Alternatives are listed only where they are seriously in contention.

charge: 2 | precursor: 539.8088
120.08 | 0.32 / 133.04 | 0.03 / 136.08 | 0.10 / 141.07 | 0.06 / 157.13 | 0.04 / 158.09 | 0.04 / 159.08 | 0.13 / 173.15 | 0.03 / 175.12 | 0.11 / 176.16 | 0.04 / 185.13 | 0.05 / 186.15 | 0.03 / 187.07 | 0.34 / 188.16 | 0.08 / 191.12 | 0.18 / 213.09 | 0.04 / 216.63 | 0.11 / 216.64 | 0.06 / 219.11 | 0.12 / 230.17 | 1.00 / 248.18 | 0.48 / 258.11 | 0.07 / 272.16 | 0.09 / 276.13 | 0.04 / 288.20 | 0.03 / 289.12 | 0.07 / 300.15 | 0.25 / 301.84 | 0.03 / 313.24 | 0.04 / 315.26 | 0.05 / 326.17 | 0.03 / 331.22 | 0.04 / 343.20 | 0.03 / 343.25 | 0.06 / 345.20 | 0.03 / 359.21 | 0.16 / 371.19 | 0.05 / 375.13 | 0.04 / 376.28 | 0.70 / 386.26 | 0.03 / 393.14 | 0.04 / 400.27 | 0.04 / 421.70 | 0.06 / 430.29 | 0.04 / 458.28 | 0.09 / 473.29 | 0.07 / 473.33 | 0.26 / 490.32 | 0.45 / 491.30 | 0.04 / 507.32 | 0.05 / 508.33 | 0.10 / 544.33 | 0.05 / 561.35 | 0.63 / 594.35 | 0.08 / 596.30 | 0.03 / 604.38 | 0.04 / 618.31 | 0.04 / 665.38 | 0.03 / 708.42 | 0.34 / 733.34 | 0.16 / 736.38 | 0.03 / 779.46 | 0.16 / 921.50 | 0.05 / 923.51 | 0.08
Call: GEIAFANK[TMT6plex] (firm, 99%)
Monoisotopic mass: 1077.6021 Da
Precursor error: +0.8 ppm
Bond coverage: 6 of 7
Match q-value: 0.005
Source protein: Hemocyanin type 1 (A0A7R6RYX0)
Position in protein: 143-150
Observed mass: 1077.603 Da
Order not shown by the fragments: G1-E2
Peak labels:
* 120.08 = imm(F)
* 157.13 = internal IA-CO
* 159.08 = a2
* 185.13 = internal IA
* 187.07 = b2
* 191.12 = internal AF-CO
* 219.11 = internal AF
* 230.17 = cleaved tag
* 272.16 = a3
* 300.15 = b3
* 343.20 = a4
* 371.19 = b4
* 376.28 = y1
* 473.29 = y2-NH3
* 490.32 = y2
* 544.33 = y3-NH3
* 561.35 = y3
* 708.42 = y4
* 779.46 = y5

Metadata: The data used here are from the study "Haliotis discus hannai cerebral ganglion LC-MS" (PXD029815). The sample was sourced from Haliotis discus hannai. The sample: run type: fraction series; material: cerebral ganglion; time of day: 00:00 (group D) and 12:00 (group L) mixed in TMT set. The digesting enzyme was trypsin. Instrument: LTQ FT, HCD.